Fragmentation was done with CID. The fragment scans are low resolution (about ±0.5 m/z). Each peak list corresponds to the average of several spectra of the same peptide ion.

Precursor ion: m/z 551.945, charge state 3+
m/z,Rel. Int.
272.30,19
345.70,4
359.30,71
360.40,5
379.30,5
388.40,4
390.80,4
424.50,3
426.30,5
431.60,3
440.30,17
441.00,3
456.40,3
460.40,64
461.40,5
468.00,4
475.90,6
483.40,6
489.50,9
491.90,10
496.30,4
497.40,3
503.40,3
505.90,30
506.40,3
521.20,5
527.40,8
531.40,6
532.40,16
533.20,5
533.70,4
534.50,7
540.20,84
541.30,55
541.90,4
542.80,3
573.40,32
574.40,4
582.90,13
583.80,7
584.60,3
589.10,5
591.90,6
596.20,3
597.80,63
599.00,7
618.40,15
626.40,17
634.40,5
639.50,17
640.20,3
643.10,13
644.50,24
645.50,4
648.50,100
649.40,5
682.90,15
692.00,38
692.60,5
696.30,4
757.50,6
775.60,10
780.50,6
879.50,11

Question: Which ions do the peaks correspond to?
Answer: y2 (272.30) | y3 (359.30) | y4 (460.40) | y5 (573.40) | y6 (644.50) | y7 (775.60) | y9^2 (503.40) | b4 (379.30) | b8 (780.50) | b8^2 (390.80) | b9 (879.50) | b9^2 (440.30) | b10^2 (505.90) | b12^2 (597.80) | b13^2 (648.50) | b14^2 (692.00) | y6-H2O (626.40) | y7-H2O (757.50) | b11-H2O^2 (532.40) | b13-H2O^2 (639.50) | b14-H2O^2 (682.90) | y3 isotope (360.40) | y4 isotope (461.40) | y6 isotope (645.50)

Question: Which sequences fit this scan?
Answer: GPSHQAAMVMALTSPR (confident, 99%)

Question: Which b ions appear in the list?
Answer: b4, b8, b9, b10, b12, b13 and b14.

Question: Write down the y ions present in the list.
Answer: y2, y3, y4, y5, y6, y7 and y9.

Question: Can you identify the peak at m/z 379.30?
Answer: m/z 379.30, ion b4, the first 4 residues (GPSH), charge 1+.